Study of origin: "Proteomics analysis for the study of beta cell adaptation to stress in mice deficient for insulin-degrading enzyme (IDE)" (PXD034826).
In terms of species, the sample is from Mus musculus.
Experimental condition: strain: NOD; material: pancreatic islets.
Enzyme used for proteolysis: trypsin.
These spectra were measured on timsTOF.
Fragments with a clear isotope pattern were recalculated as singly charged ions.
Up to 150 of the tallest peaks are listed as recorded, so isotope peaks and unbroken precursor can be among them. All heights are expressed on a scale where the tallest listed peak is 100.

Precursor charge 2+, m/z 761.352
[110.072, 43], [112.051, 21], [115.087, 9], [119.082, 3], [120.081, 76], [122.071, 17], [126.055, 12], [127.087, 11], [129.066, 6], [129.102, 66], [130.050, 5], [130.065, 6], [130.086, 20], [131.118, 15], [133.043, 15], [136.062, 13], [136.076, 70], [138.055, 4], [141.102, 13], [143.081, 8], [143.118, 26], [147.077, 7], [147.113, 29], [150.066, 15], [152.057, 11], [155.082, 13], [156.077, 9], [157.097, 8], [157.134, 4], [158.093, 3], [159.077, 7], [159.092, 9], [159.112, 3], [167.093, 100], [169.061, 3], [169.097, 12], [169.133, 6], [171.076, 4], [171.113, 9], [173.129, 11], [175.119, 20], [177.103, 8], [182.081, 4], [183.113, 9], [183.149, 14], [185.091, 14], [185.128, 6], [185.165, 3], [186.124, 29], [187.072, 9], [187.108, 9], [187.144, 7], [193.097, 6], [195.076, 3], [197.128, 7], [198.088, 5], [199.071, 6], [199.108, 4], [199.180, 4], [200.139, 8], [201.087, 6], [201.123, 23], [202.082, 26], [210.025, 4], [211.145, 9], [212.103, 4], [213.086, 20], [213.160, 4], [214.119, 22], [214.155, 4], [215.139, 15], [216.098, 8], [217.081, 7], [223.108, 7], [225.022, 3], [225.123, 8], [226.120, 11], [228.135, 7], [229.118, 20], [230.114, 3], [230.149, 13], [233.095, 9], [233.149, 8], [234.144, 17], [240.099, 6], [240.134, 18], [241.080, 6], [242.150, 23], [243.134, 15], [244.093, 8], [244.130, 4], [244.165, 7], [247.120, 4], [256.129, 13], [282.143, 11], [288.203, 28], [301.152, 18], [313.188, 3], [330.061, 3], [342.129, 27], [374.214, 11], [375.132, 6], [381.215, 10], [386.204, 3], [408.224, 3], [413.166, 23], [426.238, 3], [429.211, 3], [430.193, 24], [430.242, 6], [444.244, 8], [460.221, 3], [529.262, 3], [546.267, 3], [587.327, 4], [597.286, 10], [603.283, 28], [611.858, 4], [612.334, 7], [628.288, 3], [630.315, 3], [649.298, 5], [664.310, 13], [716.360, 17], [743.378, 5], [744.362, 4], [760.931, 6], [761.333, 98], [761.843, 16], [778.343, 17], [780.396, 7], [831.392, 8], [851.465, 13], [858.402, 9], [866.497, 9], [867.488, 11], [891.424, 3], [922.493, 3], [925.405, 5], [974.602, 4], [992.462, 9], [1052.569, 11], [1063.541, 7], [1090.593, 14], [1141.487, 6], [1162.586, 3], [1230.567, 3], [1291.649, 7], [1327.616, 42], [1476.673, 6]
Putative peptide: (cam)-HPDASVNFSEFSK (tentative, 60%); or H(cam)PDASVNFSEFSK (speculative, 10%)
Localization is not certain.
Precursor neutral mass: 1520.689 Da
Peak assignments (best match): 147.113 is y1; 234.144 is y2; 381.215 is y3; 597.286 is y5; 744.362 is y6; 858.402 is y7; 1230.567 is y11; 1327.616 is y12; 664.310 is b6; 778.343 is b7; 925.405 is b8; 1141.487 is b10; 129.102 is y1-H2O; 130.086 is y1-NH3; 167.093 is a1; 301.152 is int SVN; 110.072 is Imm-H; 120.081 is Imm-F